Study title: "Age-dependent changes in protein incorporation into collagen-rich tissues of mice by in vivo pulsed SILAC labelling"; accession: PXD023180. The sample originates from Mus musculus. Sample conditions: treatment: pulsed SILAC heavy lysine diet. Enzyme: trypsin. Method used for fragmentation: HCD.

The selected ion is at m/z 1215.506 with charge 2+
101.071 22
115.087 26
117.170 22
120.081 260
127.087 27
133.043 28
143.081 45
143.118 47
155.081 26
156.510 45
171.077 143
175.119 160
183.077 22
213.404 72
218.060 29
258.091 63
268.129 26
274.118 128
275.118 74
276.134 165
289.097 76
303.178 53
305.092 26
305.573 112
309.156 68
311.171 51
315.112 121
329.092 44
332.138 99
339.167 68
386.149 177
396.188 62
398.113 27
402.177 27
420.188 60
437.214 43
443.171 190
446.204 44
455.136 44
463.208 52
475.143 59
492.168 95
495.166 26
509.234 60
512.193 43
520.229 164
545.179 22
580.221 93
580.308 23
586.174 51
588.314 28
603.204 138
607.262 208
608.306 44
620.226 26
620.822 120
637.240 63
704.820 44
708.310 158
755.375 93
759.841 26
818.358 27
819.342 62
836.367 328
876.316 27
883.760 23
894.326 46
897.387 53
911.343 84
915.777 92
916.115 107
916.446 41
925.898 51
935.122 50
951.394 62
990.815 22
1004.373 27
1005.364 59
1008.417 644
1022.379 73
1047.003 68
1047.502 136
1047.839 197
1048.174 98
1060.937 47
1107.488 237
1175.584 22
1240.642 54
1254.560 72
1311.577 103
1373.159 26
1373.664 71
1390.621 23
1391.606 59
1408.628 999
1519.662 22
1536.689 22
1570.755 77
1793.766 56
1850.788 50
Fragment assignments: [(101.071, "immonium Q"), (120.081, "immonium F"), (127.087, "GP-28 internal"), (133.043, "immonium C(cam)"), (155.081, "GP internal"), (175.119, "y1"), (218.060, "C(cam)G internal"), (258.091, "PC(cam) internal"), (274.118, "b3-18"), (276.134, "FQ internal"), (289.097, "QC(cam) internal"), (303.178, "y2"), (305.092, "SGC(cam) internal"), (315.112, "C(cam)GP internal"), (386.149, "PC(cam)Q internal"), (402.177, "b4-18"), (420.188, "b4"), (443.171, "QC(cam)GP internal"), (463.208, "y3"), (475.143, "C(cam)GPC(cam) internal"), (520.229, "y4"), (580.221, "b5"), (607.262, "y5"), (637.240, "b6"), (704.820, "y13^2"), (708.310, "y6"), (759.841, "y14-18^2"), (818.358, "y7-18"), (819.342, "y7-17"), (836.367, "y7"), (876.316, "b8-18"), (894.326, "b8"), (897.387, "y16^2"), (925.898, "y17^2"), (951.394, "y8"), (1004.373, "b9-18"), (1005.364, "b9-17"), (1008.417, "y9"), (1022.379, "b9"), (1060.937, "y19-18^2"), (1107.488, "y10"), (1254.560, "y11"), (1311.577, "y12"), (1390.621, "y13-18"), (1391.606, "y13-17"), (1408.628, "y13"), (1519.662, "y14-17"), (1536.689, "y14"), (1793.766, "y16"), (1850.788, "y17")]
Proposed sequence: GSFQC(cam)GPC(cam)QPGFVGDQTSGC(cam)QR - confident
Elemental formula: C98H148N32O35S3 | Backbone bonds with an ion: 17 of 21 | Measured neutral mass: 2428.997 Da | Stretches of unproven order: G1-Q4, P7-C8